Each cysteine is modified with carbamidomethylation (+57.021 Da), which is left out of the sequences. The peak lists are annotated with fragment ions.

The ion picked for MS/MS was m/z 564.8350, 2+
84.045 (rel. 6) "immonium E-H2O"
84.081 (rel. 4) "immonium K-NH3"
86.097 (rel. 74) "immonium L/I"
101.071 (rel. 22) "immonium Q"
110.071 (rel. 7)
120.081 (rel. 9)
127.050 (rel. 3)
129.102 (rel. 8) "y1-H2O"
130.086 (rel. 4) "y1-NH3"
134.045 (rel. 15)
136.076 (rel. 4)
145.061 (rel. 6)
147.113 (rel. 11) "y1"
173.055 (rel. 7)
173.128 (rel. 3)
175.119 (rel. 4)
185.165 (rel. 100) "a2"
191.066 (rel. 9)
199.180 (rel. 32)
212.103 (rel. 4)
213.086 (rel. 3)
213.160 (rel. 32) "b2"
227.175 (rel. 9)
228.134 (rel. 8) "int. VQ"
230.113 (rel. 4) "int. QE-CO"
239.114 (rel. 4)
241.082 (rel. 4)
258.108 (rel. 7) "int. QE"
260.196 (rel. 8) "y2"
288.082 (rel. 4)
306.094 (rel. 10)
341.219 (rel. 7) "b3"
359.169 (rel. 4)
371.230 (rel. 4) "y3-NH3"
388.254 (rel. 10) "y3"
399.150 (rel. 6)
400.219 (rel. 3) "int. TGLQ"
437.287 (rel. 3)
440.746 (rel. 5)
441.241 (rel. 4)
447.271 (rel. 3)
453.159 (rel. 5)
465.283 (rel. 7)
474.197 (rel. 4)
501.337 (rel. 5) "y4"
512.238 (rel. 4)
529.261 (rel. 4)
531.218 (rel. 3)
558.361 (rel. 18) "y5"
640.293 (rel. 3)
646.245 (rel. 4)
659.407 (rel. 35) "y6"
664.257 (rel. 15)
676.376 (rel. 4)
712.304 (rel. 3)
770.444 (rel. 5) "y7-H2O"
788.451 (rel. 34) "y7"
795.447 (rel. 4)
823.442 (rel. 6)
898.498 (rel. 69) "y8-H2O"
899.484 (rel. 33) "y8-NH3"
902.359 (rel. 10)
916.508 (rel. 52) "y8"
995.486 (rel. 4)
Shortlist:
#1 LVQETGLQLK: 99%
Mods: none
Precursor error: +0.4 ppm
Matched intensity: 71%
Bonds covered: 8 of 9
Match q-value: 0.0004

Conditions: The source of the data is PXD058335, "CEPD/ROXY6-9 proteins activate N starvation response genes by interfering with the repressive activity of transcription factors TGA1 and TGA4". Organism of origin: Arabidopsis thaliana. The sample: strain: Col-0; material: root; treatment: biotin 150 µM, 1 h; extract: streptavidin pull-down of biotinylated proteins. Proteins were cut into peptides with trypsin. Instrument of acquisition: Q Exactive HF. Charge deconvolution was applied to those fragments whose charge was readable.